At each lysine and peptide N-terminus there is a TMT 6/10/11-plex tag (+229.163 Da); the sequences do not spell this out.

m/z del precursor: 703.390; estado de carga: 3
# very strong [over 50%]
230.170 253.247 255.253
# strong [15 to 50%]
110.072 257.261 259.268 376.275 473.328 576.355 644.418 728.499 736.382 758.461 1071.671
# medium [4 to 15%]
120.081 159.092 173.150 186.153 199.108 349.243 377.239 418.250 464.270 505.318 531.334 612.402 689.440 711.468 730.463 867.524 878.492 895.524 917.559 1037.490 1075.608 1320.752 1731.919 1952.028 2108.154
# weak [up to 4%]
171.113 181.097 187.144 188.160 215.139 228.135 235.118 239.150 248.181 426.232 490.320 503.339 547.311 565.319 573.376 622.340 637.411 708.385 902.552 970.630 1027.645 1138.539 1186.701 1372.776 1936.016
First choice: FSTGNWDTLEVRPK - 0.99
Modifications: only the fixed ones
Chemical formula: C90[13C]8H152N22[15N]2O27
Cleavages seen: 11 of 13
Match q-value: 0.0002
Order not shown by the fragments: L9-E10, V11-R12
Annotated peaks:
mz,ion
376.275,y1
473.328,y2
728.499,y4
970.630,y6
1071.671,y7
1186.701,y8
1372.776,y9
1731.919,y13
377.239,b1
464.270,b2
565.319,b3
622.340,b4
736.382,b5
1037.490,b7
1138.539,b8
612.402,y3-NH3
711.468,y4-NH3
547.311,b3-H2O
349.243,a1
708.385,a5
2108.154,parent
120.081,immonium F
159.092,immonium W
230.170,intact tag
Another precursor seems to contribute: TSLLNHPTLNVIAEK [z=3] - b2 418.250, y2 505.318, b3 531.334, y3 576.355, b4 644.418, y4 689.440, b5 758.461, b6 895.524, y6 902.552, b10 1320.752

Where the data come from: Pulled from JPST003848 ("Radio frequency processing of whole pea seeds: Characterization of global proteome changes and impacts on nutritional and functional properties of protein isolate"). Organism(s): Lathyrus oleraceus subsp. oleraceus. Experimental condition: material: seed protein isolate. Proteins were cut into peptides with trypsin. Instrument | Q Exactive.